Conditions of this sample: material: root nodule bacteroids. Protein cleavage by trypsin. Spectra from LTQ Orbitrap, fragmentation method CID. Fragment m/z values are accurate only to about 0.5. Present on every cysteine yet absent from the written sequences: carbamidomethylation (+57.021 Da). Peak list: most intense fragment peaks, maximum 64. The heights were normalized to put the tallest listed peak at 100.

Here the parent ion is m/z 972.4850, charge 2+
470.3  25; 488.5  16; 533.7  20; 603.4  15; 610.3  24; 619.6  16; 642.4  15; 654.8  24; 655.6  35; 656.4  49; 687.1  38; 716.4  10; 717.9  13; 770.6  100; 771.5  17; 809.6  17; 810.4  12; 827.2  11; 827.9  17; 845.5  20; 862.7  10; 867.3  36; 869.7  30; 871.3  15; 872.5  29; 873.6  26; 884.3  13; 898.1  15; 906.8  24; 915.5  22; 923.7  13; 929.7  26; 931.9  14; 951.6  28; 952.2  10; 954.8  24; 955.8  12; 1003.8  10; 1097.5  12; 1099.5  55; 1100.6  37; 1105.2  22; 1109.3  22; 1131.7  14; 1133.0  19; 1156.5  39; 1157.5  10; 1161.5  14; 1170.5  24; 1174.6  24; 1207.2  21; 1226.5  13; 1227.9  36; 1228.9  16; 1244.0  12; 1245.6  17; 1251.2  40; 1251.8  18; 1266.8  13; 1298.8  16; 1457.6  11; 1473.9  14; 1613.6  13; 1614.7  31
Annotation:
655.6: y7
770.6: y8
869.7: y9
1099.5: y11
1227.9: y13
1298.8: y14
488.5: b5
845.5: b10
1174.6: b13
1457.6: b16
470.3: b5-H2O
1156.5: b13-H2O
771.5: y8 iso1
1100.6: y11 iso1
1157.5: b13-H2O iso1
1228.9: y13 iso1
Suggested sequence: TAEADSAAGAETVDPAGVIAK
Assignment confidence: high
Also possible: nothing close
Mods: none | Precursor mass error: +3.6 ppm | Matched intensity: 34% | Backbone bonds with an ion: 8 of 20 | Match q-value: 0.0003 | Protein match: Probable cytosol aminopeptidase (pepA, A0A444HT18) | Protein positions: 25-45 | Organism: Rhizobium leguminosarum | Measured neutral mass: 1942.955 Da | Order not fixed by the main ion series: T1-D5, S6-A7, G9-A10, E11-T12, P15-A16, G17-K21